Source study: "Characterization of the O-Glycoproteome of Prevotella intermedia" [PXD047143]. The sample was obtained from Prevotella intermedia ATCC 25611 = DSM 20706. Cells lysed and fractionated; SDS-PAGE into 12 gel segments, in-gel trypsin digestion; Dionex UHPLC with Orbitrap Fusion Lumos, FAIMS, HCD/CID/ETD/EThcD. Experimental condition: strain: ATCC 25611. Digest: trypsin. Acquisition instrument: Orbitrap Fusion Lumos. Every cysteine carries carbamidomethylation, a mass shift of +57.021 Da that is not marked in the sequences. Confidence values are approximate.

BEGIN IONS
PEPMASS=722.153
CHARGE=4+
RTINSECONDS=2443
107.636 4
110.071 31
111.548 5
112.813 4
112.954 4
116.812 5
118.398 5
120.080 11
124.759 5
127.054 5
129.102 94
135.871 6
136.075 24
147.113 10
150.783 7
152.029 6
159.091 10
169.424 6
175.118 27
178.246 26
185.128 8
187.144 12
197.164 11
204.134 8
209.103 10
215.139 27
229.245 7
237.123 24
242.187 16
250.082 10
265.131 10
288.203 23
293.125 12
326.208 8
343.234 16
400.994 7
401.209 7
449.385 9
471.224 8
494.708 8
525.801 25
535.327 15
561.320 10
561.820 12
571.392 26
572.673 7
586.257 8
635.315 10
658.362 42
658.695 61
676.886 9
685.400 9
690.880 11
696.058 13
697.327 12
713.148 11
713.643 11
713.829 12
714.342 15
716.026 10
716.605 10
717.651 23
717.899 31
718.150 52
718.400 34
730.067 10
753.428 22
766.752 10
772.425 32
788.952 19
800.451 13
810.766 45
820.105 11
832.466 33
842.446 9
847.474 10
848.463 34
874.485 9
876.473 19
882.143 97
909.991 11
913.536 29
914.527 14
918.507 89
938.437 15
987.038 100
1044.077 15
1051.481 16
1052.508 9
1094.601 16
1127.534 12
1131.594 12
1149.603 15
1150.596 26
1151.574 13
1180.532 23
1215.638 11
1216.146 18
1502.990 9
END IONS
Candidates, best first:
* KLTLDGATIHATSAHGLENRIDGLIIR - secure, 99%
Formula: C125H213N39O39
Matched intensity: 59%
Bond coverage: 15 of 26
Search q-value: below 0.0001
Matched peaks: 110.071 [H immonium], 175.118 [y1], 187.144 [int. LT-CO], 209.103 [int. HA], 215.139 [int. LT], 242.187 [b2], 288.203 [y2], 326.208 [b3-NH3], 343.234 [b3], 525.801 [b10^2], 535.327 [y9^2], 561.320 [b11^2], 561.820 [b11^2+i], 571.392 [y5], 658.362 [y18^3], 658.695 [y18^3+i], 690.880 [b14^2], 696.058 [y19^3], 717.651 [precursor-H2O^4], 717.899 [precursor-NH3^4], 718.150 [precursor-NH3^4+i], 718.400 [precursor-NH3^4+2i], 753.428 [y13^2], 772.425 [y22^3], 788.952 [y14^2], 800.451 [b8], 810.766 [y23^3], 832.466 [y15^2], 848.463 [y24^3], 882.143 [y25^3], 909.991 [y17-NH3^2], 913.536 [b9], 918.507 [y17^2], 987.038 [y18^2], 1149.603 [b22-NH3^2], 1215.638 [y23^2], 1216.146 [y23^2+i]